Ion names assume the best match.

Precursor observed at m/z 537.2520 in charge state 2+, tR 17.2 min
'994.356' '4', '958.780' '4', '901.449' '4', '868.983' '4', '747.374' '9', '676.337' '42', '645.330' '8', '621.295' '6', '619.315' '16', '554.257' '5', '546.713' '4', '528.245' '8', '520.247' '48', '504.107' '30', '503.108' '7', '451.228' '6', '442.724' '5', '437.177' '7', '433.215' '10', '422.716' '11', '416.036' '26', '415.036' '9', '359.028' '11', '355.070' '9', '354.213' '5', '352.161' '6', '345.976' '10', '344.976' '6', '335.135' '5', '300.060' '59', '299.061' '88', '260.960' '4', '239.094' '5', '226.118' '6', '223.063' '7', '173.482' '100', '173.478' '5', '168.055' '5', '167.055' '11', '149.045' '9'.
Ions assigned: 433.215 (y5) | 520.247 (y6 +S) | 619.315 (y7 +V) | 676.337 (y8 +G) | 747.374 (y9 +A) | 422.716 (y10++ +P) | 901.449 (y11 +G) | 451.228 (y11++) | 554.257 (b7) | 437.177 (b6-H2O) | 528.245 (p-H2O++) | 226.118 (internal-GPA)
Putative peptide: GDGPAGVSGGGSR
Match confidence: 99%
Close rivals: none found
Mods: none
Elemental formula: C41H68N16O18
Calculated monoisotopic mass: 1072.4897 Da
Cleavages seen: 7 of 12
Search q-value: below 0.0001
From protein: RRM domain-containing protein (CHLRE_01g026450v5, A8HQ72)
Location: 247-259
Protein's organism: Chlamydomonas reinhardtii
Precursor neutral mass: 1072.489 Da
Order not fixed by the main ion series: G1-D2, G9-R13

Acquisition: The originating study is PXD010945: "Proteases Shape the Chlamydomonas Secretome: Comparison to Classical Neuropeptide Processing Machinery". Biological source: Chlamydomonas reinhardtii. The sample: material: soluble secretome of mating gametes; extract: SDS-PAGE gel slice, tryptic digest. Cleaved with trypsin. Spectra were acquired by HCD fragmentation; the instrument was Orbitrap Fusion.